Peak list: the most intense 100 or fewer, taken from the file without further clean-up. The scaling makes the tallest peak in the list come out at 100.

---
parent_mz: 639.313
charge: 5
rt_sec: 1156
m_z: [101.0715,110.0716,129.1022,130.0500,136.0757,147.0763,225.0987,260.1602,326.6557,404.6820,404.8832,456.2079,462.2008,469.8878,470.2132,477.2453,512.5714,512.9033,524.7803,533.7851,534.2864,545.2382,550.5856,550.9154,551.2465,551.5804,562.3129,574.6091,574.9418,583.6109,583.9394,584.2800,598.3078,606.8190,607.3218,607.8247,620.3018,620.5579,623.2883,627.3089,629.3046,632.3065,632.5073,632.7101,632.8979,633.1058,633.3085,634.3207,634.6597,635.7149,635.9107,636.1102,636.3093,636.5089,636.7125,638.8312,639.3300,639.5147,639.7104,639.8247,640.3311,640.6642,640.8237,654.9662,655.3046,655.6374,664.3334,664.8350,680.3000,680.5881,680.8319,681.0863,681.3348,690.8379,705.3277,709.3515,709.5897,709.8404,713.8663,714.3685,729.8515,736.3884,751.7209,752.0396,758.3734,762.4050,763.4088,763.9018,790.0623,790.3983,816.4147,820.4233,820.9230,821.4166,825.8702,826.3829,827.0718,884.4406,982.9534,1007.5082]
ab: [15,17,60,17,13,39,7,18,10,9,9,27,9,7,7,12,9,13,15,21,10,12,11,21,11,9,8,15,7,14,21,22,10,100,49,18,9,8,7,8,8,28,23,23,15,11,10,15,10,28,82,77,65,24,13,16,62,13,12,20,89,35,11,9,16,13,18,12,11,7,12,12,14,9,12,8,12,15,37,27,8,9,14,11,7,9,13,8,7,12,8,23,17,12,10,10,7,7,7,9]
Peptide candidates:
1) ETKN(deam)SHQNKGHYQNVVDVREEHSSKLQ [more likely than not, 75%]
2) ETKNSHQ(deam)NKGHYQNVVDVREEHSSKLQ [less likely, 5%]
The fragments leave the site open.
Organism: Homo sapiens
Matched peaks, assuming the first: 101.0715: immonium Q; 110.0716: immonium H; 130.0500: y_1-NH3; 136.0757: immonium Y; 147.0763: y_1; 260.1602: y_2; 404.6820: b_7-H2O^2+; 404.8832: y_10^3+; 456.2079: b_4-H2O; 462.2008: b_8-NH3^2+; 562.3129: y_5; 598.3078: y_10-NH3^2+; 606.8190: y_10^2+; 607.3218: y_10^2+ isotope; 607.8247: y_10^2+ 2nd isotope; 623.2883: b_11-NH3^2+; 635.7149: precursor-H2O^5+; 635.9107: precursor-NH3^5+; 636.1102: precursor-NH3^5+ isotope; 636.3093: precursor-NH3^5+ 2nd isotope; 636.5089: precursor-NH3^5+ 3rd isotope; 664.3334: y_11^2+; 664.8350: y_11^2+ isotope; 680.3000: b_6-H2O; 713.8663: y_12^2+; 714.3685: y_12^2+ isotope; 751.7209: y_19^3+; 763.4088: y_13^2+; 820.4233: y_14^2+; 820.9230: y_14^2+ isotope; 825.8702: b_14-NH3^2+; 884.4406: y_15^2+

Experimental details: Sample organism: Homo sapiens. Experimental condition: material: ejaculated spermatozoa. These are HCD spectra.